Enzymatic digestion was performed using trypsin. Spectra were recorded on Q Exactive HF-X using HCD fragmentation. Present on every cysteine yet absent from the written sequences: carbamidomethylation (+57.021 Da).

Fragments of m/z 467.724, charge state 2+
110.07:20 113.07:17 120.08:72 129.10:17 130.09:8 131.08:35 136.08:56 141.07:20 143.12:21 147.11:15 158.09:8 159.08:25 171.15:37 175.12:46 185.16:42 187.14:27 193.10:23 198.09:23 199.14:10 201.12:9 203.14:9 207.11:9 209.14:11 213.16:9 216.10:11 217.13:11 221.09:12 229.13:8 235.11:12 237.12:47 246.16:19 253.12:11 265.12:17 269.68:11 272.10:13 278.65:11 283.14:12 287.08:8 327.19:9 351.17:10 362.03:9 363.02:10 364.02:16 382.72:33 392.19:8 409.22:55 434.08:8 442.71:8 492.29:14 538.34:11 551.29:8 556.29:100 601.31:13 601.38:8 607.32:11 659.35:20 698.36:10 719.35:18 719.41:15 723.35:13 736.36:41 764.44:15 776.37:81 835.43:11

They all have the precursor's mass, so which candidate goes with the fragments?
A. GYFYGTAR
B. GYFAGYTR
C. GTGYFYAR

C fits best. Matches (b and y ions) = 3 for A, 2 for B and 9 for C.

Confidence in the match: confident, 99%
Peak labels:
ion	m/z
imm F	120.08
a2	131.08
imm Y	136.08
b2-H2O	141.07
y1-NH3	158.09
b2	159.08
y1	175.12
int. GY-CO	193.10
b3-H2O	198.09
int. YA-CO	207.11
b3	216.10
int. GY	221.09
y2-NH3	229.13
int. YA	235.11
y2	246.16
y4²⁺	278.65
y3-NH3	392.19
y3	409.22
y4	556.29
y5	719.35
y6	776.37
Probably mixed in: VVEDFVAR (2+), giving b2 199.14, y4 492.29, y5 607.32, y6 736.36, y7 835.43